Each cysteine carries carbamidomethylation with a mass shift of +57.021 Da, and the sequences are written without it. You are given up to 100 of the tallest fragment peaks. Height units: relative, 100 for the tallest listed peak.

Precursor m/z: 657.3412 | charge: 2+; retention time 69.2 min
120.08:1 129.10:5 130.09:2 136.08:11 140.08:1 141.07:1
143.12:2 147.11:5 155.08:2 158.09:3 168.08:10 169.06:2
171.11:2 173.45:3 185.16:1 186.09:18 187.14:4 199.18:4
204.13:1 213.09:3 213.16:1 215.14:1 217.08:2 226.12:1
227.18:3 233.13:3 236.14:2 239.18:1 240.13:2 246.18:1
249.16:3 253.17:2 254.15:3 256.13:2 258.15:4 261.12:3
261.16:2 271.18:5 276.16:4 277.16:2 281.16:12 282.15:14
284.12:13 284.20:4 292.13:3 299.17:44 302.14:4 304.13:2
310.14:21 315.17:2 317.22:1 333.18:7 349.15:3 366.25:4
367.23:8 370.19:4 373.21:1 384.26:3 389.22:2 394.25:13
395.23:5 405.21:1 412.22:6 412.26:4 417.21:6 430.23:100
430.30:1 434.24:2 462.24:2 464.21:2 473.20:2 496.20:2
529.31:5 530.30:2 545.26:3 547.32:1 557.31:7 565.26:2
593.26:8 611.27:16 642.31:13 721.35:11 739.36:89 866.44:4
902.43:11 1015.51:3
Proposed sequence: QGLLYPPDPGEK
Probability: 0.99
Chemical formula: C60H92N14O19; Mass error: +1.2 ppm; Matched intensity: 84%; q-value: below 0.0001
Fragment assignments:
129.10 → y1-H2O
130.09 → y1-NH3
136.08 → Y immonium
143.12 → GL-CO internal
147.11 → y1
155.08 → PG internal
158.09 → a2
168.08 → b2-H2O
169.06 → b2-NH3
171.11 → GL internal
186.09 → b2
199.18 → LL-CO internal
213.09 → PD internal
227.18 → LL internal
233.13 → YP-CO internal
249.16 → LY-CO internal
258.15 → y2-H2O
261.12 → YP internal
271.18 → a3
276.16 → y2
277.16 → LY internal
281.16 → b3-H2O
282.15 → b3-NH3
284.12 → PGE internal
284.20 → GLL internal
299.17 → b3
310.14 → PPD internal
315.17 → y3-H2O
333.18 → y3
370.19 → y7++
384.26 → a4
394.25 → b4-H2O
395.23 → b4-NH3
412.22 → y4-H2O
412.26 → b4
430.23 → y4
464.21 → PPDPG internal
473.20 → YPPD internal
496.20 → PDPGE internal
545.26 → y5
557.31 → b5-H2O
593.26 → PPDPGE internal
642.31 → y6
721.35 → y7-H2O
739.36 → y7
866.44 → b8-H2O
902.43 → y8
1015.51 → y9

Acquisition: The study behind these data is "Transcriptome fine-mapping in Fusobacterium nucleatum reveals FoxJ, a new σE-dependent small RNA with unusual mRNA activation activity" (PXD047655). The sample material stems from Fusobacterium nucleatum subsp. nucleatum ATCC 23726. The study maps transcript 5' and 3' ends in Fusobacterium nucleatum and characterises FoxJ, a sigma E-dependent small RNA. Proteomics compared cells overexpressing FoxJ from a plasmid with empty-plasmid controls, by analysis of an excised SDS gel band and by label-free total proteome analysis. Conditions of this sample: strain: ATCC 23726; material: cells; genome: NZ_CP028109.1. Digestion: trypsin. Instrument = Orbitrap Fusion; fragmentation = HCD.